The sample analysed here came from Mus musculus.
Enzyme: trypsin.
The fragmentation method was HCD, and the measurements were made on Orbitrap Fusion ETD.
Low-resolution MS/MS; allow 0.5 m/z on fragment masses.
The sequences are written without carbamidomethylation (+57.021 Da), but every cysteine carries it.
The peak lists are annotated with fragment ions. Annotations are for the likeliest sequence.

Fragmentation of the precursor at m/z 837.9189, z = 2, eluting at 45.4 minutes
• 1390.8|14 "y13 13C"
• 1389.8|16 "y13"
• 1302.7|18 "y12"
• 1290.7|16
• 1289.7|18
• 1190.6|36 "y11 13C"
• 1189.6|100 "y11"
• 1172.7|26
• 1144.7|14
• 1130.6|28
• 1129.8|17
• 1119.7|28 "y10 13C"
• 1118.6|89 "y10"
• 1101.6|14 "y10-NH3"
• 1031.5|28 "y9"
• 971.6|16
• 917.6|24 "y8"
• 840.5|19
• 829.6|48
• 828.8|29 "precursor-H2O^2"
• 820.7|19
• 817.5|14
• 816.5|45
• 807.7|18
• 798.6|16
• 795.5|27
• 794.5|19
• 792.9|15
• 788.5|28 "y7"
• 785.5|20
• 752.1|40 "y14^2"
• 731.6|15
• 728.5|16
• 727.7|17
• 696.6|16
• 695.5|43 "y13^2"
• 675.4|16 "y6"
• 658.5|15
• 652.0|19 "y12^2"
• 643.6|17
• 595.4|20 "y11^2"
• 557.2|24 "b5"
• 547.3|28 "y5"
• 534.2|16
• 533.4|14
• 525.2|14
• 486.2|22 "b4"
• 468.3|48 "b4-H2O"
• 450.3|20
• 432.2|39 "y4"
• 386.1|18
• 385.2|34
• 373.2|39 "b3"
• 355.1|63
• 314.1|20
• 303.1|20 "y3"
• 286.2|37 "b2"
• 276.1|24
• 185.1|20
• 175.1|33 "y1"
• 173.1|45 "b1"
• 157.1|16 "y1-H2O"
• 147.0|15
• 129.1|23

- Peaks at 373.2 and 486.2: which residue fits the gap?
  Observed 113.0, residue mass 113.1, matched to leucine or isoleucine (L/I).

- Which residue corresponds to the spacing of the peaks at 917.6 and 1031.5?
  The difference is 113.9, which corresponds to asparagine (N), residue mass 114.0.

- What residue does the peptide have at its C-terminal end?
  R (arginine).

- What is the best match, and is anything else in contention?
  - [Carbamyl]-ELSLASNELKDEGAR (prob. 90%)

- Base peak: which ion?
  That peak, m/z 1189.6, is y11: the last 11 residues (ASNELKDEGAR), charge 1+.

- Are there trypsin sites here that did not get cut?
  1, namely after K10.

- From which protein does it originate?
  Ribonuclease inhibitor (Rnh1, Q91VI7), residues 283 to 297.